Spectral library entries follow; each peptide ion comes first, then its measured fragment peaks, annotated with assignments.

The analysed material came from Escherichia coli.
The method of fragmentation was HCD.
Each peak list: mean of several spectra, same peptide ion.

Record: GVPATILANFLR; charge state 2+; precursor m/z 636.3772
116.071 51
120.081 28 imm. F
129.102 39 a2
136.076 28
141.102 48
169.097 71
175.119 21 y1
183.149 72
185.165 15
211.145 34
212.103 40
213.087 14
217.135 21
226.120 15
227.102 17
229.155 30
233.129 38
244.129 28
252.134 28 int(PAT-H2O)
261.124 62
270.145 55 int(PAT)
279.134 20
337.225 22
341.184 16
355.233 15
365.219 29
376.188 19
383.230 20 int(PATI)
401.202 13
474.243 15
549.323 49
558.332 19 y10++
620.352 73 y5
718.341 44
733.435 100 y6
846.520 43 y7
929.433 50
947.570 80 y8
1018.603 34 y9
1115.649 21 y10
Confidence in the match: firm

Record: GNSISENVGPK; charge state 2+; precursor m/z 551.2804
84.045 22 imm. E-H2O
84.081 46 imm. K-NH3
86.097 83 imm. L/I
87.055 20 imm. N
101.071 20
102.055 14 imm. E
110.071 12
127.050 38
127.087 15 int(GP-CO)
129.102 66 y1-H2O
130.087 19 y1-NH3
136.076 100
147.113 32 y1
155.045 32 b2-NH3
155.082 13 int(GP)
155.117 14
172.072 61 b2
173.128 37
175.119 26
183.113 17
186.124 12
200.139 11
204.134 18
217.081 14 int(SE)
224.066 23
226.155 14 y2-H2O
235.144 30
241.093 66 b3-H2O
242.077 14 b3-NH3
244.165 58 y2
259.103 31 b3
301.187 76 y3
309.154 27
327.166 24
331.124 15 int(SEN)
341.217 38
400.255 16 y4
514.298 16 y5
643.337 13 y6
730.372 85 y7
Confidence in the match: firm

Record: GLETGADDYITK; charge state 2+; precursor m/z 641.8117
101.071 8
102.055 24 imm. E
110.071 37
112.087 9
120.081 16
129.102 37 y1-H2O
130.086 23 y1-NH3
136.076 39 imm. Y
143.118 100 a2
147.113 37 y1
157.109 9
157.134 18
158.093 9
159.077 8 int(TG)
171.113 45 b2
175.119 46
185.092 10
185.129 11
185.165 8
187.144 9 int(IT-CO)
197.128 8 int(IT-H2O)
213.087 11
213.160 8
215.139 16 int(IT)
248.161 28 y2
249.161 10 y2 M+1
258.145 12
359.120 9 int(GADD)
361.246 11 y3
405.153 7
494.188 7
522.184 8
524.311 9 y4
580.288 10
639.338 7 y5
754.363 9 y6
823.406 17
825.400 10 y7
882.421 16 y8
983.471 13 y9
Confidence in the match: firm